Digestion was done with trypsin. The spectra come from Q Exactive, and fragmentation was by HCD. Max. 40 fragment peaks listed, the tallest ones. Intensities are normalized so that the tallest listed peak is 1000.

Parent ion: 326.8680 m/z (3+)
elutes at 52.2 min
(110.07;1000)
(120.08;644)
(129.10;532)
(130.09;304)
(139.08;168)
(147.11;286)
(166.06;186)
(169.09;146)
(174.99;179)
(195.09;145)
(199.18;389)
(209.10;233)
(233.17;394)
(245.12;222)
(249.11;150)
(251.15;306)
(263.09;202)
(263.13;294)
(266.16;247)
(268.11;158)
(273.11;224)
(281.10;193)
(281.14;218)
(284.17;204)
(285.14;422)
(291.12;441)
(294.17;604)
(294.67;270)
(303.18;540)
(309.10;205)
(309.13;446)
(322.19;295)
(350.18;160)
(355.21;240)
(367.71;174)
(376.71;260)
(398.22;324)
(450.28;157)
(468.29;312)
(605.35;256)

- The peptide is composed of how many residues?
  It has 8 residues.

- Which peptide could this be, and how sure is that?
  LLFHLAHK
ID confidence: very strong, 99%

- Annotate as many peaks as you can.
  immonium H (110.07) | immonium F (120.08) | y1-18 (129.10) | y1-17 (130.09) | y1 (147.11) | a2 (199.18) | y2-18 (266.16) | y2 (284.17) | y5-17^2+ (294.67) | y5^2+ (303.18) | HLA internal (322.19) | y3 (355.21) | y6^2+ (376.71) | LFH internal (398.22) | y4-18 (450.28) | y4 (468.29) | y5 (605.35)